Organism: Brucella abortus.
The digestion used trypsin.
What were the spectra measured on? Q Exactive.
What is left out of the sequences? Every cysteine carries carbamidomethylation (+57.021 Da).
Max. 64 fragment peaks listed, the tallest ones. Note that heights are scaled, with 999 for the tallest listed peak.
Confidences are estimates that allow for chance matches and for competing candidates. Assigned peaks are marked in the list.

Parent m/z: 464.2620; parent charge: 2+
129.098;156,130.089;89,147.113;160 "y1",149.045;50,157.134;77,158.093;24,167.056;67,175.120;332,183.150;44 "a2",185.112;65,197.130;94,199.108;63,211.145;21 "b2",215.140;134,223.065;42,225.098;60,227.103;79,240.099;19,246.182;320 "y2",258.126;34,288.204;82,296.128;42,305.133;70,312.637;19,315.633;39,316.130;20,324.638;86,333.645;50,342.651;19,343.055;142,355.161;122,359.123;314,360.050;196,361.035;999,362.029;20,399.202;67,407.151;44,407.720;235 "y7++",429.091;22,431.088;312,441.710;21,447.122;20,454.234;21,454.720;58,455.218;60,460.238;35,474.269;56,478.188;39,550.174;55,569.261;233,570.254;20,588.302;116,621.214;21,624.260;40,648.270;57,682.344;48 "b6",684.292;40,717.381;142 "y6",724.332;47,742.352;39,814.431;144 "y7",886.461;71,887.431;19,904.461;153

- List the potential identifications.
  1. LPEQVDVK [95%]

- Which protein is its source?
  Phenazine biosynthesis protein, PhzF family (BruAb1_1370, Q57CD3), residues 134 to 141.

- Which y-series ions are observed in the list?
  y1, y2, y6 and y7.

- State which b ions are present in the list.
  b2 and b6.

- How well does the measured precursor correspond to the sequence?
  The error is +2.3 ppm, given a calculated m/z of 464.2609.